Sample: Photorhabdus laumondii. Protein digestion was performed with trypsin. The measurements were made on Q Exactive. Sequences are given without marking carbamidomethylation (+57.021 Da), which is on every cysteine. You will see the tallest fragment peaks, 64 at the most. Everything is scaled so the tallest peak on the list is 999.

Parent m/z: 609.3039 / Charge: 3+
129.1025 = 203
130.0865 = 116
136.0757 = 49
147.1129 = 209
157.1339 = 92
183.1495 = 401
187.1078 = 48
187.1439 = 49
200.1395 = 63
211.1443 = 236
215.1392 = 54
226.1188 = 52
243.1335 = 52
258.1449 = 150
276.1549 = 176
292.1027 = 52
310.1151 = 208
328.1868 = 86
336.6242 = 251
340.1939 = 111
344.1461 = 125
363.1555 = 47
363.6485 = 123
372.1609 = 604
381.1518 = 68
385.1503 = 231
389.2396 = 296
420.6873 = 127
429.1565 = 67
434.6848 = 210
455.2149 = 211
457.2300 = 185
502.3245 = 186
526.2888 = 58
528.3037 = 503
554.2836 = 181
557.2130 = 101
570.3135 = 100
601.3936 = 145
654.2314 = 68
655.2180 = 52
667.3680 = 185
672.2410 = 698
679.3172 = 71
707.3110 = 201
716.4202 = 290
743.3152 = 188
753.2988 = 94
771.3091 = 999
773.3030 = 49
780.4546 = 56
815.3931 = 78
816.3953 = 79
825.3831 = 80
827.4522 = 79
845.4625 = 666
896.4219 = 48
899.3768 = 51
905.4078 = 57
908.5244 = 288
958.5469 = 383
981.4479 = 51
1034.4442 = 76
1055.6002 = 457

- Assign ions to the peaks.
  147.1129 y1+
276.1549 y2+
389.2396 y3+
502.3245 y4+
601.3936 y5+
716.4202 y6+
845.4625 y7+
958.5469 y8+
1055.6002 y9+
528.3037 y9++
429.1565 b4+
557.2130 b5+
672.2410 b6+
336.6242 b6++
771.3091 b7+
434.6848 b8++
981.4479 b9+
129.1025 y1-H2O+
130.0865 y1-NH3+
258.1449 y2-H2O+
827.4522 y7-H2O+
654.2314 b6-H2O+
655.2180 b6-NH3+
707.3110 b7-CH4SO+
753.2988 b7-H2O+
743.3152 a7+
183.1495 internal-PL-CO
211.1443 internal-PL
215.1392 internal-LE-CO
243.1335 internal-LE
328.1868 internal-DVI
344.1461 internal-EDV
381.1518 internal-HQD
455.2149 internal-PLED
457.2300 internal-LEDV
554.2836 internal-PLEDV
667.3680 internal-PLEDVI

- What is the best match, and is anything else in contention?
  - SGM[Oxidation]HQDVPLEDVIIEK (high, 99%)